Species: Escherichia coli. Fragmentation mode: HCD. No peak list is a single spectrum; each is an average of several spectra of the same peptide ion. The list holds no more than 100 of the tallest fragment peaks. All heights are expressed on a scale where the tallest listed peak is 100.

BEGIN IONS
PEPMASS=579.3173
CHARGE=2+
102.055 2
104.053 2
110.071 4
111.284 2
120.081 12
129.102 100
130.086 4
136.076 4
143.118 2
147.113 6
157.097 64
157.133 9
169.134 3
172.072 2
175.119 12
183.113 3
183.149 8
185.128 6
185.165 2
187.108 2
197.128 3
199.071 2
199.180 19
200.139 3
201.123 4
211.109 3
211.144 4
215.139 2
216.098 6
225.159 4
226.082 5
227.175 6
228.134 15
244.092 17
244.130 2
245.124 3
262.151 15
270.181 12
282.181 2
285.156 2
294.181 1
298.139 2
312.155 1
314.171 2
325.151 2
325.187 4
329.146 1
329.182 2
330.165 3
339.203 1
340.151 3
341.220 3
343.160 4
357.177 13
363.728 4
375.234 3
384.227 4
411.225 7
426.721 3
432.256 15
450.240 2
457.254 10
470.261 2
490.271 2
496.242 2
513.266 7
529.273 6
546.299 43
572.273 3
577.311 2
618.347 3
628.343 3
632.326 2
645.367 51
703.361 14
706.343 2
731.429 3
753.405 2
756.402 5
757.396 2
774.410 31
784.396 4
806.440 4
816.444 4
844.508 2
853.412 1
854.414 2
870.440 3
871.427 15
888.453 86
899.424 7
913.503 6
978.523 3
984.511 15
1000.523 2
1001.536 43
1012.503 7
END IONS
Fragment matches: {"175.119": "y1+", "262.151": "y2+", "375.234": "y3+", "432.256": "y4+", "546.299": "y5+", "645.367": "y6+", "774.410": "y7+", "888.453": "y8+", "1001.536": "y9+", "157.097": "b1+", "270.181": "b2+", "384.227": "b3+", "513.266": "b4+", "245.124": "y2-NH3+", "529.273": "y5-NH3+", "628.343": "y6-NH3+", "756.402": "y7-H2O+", "870.440": "y8-H2O+", "871.427": "y8-NH3+", "984.511": "y9-NH3+", "496.242": "b4-NH3+", "129.102": "a1+", "172.072": "int NG", "183.113": "int IS-H2O", "200.139": "int IN-CO", "201.123": "int IS", "216.098": "int NE-CO", "226.082": "int NE-H2O", "228.134": "int IN", "244.092": "int NE", "285.156": "int NGI", "325.151": "int NEV-H2O", "343.160": "int NEV", "357.177": "int INE", "102.055": "immonium E", "757.396": "y7-H2O+ isotope"}
Peptide call: (carb)-IINEVNGISR
Est. probability: 99%
Other contenders: none found
Modified residues: carbamylation on the N-terminus; Monoisotopic mass: 1156.6200 Da; Protein match: GMP synthase [glutamine-hydrolyzing] (guaA, P04079)